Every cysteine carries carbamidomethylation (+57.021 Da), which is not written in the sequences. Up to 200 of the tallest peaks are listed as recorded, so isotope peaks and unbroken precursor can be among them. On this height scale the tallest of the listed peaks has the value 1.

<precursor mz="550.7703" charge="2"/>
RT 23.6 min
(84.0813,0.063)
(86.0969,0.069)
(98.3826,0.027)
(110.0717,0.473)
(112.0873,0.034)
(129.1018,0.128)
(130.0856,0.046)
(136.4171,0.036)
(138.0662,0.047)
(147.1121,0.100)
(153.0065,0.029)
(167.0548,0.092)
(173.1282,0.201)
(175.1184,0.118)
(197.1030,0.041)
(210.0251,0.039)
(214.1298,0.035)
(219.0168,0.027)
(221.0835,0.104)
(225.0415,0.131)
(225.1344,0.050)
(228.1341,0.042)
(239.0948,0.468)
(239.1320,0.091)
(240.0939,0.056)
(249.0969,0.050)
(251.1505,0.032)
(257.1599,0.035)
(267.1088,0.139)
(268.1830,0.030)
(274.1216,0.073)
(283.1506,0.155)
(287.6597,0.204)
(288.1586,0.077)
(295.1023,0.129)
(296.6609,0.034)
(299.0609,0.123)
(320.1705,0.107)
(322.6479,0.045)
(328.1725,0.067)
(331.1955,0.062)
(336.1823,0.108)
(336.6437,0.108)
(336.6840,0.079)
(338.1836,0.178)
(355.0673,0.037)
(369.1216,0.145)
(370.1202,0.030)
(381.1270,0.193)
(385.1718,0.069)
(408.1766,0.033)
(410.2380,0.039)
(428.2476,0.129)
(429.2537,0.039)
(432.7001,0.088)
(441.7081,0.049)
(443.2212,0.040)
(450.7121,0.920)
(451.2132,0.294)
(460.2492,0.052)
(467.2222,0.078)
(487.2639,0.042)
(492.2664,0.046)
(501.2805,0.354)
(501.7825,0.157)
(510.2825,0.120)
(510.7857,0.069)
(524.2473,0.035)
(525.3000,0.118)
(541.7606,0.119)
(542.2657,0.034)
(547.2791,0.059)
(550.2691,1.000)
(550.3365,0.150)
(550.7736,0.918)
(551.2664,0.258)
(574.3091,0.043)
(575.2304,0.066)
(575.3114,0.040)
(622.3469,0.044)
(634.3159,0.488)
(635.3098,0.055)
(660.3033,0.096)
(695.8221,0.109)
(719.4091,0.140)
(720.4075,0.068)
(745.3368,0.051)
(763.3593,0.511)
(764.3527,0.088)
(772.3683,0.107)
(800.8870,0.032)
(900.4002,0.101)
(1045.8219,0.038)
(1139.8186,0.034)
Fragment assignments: 175.1184 = y1+ +R | 460.2492 = y4+ +PST | 547.2791 = y5+ +S | 634.3159 = y6+ +S | 763.3593 = y7+ +E | 900.4002 = y8+ +H | 450.7121 = y8++ | 338.1836 = b3+ +SLH | 467.2222 = b4+ +E | 443.2212 = y4-NH3+ | 745.3368 = y7-H2O+ | 441.7081 = y8-H2O++ | 320.1705 = b3-H2O+ | 173.1282 = a2+ | 541.7606 = precursor-H2O++ | 249.0969 = internal-HE-H2O | 251.1505 = internal-LH | 267.1088 = internal-HE | 86.0969 = imm(L/I) | 110.0717 = imm(H) | 112.0873 = imm(R-NH3) | 451.2132 = y8++ isotope | 542.2657 = precursor-H2O++ isotope
Peptide call: SLHESSPSTR (0.99)
Modifications: none
Precursor error: +0.2 ppm
Share of listed intensity explained: 34%
Backbone bonds with an ion: 6 of 9
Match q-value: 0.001
Observed mass: 1099.526 Da

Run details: Sample species: Arabidopsis thaliana. Experimental condition: material: seedlings, GFP immunoprecipitate. Protein digestion was performed with trypsin. Recorded on Q Exactive Plus.